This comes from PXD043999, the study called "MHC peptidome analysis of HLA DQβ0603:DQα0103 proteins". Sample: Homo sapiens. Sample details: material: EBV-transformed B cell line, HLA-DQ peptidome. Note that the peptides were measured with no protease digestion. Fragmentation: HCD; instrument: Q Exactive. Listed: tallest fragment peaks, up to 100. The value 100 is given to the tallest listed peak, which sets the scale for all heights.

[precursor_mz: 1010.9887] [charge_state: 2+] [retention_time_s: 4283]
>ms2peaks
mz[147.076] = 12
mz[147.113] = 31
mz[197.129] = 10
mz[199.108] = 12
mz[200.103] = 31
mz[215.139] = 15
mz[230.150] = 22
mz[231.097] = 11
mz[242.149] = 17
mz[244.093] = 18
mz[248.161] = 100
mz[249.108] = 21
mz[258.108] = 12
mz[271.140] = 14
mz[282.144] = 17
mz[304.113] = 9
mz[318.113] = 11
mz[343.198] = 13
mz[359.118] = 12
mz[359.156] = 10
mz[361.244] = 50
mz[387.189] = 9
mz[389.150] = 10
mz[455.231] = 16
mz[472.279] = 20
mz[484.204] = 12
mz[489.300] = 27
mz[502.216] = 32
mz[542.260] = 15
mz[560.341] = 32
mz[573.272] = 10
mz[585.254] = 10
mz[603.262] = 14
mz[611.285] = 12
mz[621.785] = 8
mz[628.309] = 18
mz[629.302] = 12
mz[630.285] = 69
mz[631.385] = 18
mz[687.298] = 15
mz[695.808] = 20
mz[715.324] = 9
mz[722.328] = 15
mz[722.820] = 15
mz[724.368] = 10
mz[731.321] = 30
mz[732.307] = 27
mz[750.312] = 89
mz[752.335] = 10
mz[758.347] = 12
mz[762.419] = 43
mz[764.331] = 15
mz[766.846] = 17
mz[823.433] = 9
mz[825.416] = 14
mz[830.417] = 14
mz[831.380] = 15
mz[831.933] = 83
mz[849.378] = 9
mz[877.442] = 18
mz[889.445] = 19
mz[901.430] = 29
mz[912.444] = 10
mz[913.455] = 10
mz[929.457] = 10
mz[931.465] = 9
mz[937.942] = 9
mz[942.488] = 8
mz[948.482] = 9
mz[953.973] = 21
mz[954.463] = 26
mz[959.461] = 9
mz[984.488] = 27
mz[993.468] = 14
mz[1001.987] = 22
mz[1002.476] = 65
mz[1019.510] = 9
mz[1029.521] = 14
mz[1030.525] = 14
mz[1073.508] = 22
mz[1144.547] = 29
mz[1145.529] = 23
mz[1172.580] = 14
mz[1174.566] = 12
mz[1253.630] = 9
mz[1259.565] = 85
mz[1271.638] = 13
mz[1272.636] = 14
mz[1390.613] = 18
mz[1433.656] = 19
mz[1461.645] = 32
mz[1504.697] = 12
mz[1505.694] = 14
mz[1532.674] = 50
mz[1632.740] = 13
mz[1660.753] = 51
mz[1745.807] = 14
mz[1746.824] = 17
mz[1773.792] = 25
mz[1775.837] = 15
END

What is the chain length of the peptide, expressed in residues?
Residue count: 18.

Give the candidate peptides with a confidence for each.
NEDLRSWTAADMAAQITK
Match probability: 99%
Not ruled out: none

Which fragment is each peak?
* 147.113 = y(1)
* 197.129 = int IT-H2O
* 200.103 = int AQ
* 215.139 = int IT
* 230.150 = y(2)-H2O
* 242.149 = int QI
* 244.093 = b(2)
* 248.161 = y(2)
* 258.108 = int AAD
* 271.140 = int AAQ
* 318.113 = int ADM
* 343.198 = int QIT
* 359.118 = b(3)
* 359.156 = int TAAD
* 361.244 = y(3)
* 389.150 = int AADM
* 472.279 = y(4)-NH3
* 489.300 = y(4)
* 560.341 = y(5)
* 611.285 = b(5)-NH3
* 628.309 = b(5)
* 630.285 = b(11)++
* 631.385 = y(6)
* 687.298 = b(12)-NH3++
* 695.808 = b(12)++
* 715.324 = b(6)
* 722.328 = b(13)-H2O++
* 722.820 = b(13)-NH3++
* 731.321 = b(13)++
* 762.419 = y(7)
* 766.846 = b(14)++
* 823.433 = y(15)-NH3++
* 831.933 = y(15)++
* 877.442 = y(8)
* 889.445 = y(16)++
* 901.430 = b(7)
* 931.465 = y(9)-NH3
* 937.942 = b(17)++
* 948.482 = y(9)
* 953.973 = y(17)++
* 1001.987 = parent-H2O++
* 1002.476 = b(8)
* 1019.510 = y(10)
* 1073.508 = b(9)
* 1144.547 = b(10)
* 1259.565 = b(11)
* 1390.613 = b(12)
* 1433.656 = a(13)
* 1461.645 = b(13)
* 1532.674 = b(14)
* 1632.740 = a(15)
* 1660.753 = b(15)
* 1773.792 = b(16)